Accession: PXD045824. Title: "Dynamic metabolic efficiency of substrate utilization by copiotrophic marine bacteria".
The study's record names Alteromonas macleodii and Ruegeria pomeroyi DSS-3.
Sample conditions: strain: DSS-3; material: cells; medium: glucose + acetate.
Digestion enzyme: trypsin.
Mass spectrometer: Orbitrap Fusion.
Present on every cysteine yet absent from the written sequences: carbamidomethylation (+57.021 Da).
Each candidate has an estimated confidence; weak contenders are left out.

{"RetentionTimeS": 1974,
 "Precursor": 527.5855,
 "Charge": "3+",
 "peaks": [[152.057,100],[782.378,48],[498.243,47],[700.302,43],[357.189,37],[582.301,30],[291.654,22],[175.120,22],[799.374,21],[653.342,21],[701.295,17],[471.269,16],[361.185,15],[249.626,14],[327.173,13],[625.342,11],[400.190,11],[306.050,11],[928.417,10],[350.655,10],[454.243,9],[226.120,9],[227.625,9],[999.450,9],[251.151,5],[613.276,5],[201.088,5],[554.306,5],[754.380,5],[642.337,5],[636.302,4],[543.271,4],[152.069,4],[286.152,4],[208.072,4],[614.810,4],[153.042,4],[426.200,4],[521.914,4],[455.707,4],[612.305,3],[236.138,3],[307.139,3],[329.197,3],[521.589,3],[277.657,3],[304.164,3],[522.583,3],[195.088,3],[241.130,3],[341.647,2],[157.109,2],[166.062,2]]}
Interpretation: REAPQAEVSDHGER
ID confidence: 99%
Modified residues: none; Formula: C63H101N23O25; Calculated mass: 1579.7339 Da; Mass error: +0.5 ppm; Intensity explained: 70%; Cleavages seen: 12 of 13; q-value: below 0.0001; From protein: Guanine deaminase (SPO2956, Q5LP92); Neutral mass: 1579.735 Da; Order taken from the database: R1-E2
Ions assigned:
157.109 → y1-H2O
175.120 → y1
195.088 → int(HG)
201.088 → int(EA)
226.120 → int(PQ)
227.625 → b4 2+
249.626 → y4 2+
286.152 → b2
291.654 → b5 2+
304.164 → y2
307.139 → y5 2+
327.173 → b6 2+
329.197 → a3
341.647 → y6-H2O 2+
350.655 → y6 2+
357.189 → b3
361.185 → y3
400.190 → y7 2+
426.200 → int(EAPQ)
454.243 → b4
455.707 → y8-H2O 2+
498.243 → y4
521.589 → precursor-H2O 3+
521.914 → precursor-NH3 3+
554.306 → a5
582.301 → b5
612.305 → int(PQAEVS)
613.276 → y5
625.342 → a6
653.342 → b6
700.302 → y6
782.378 → b7
799.374 → y7
928.417 → y8
999.450 → y9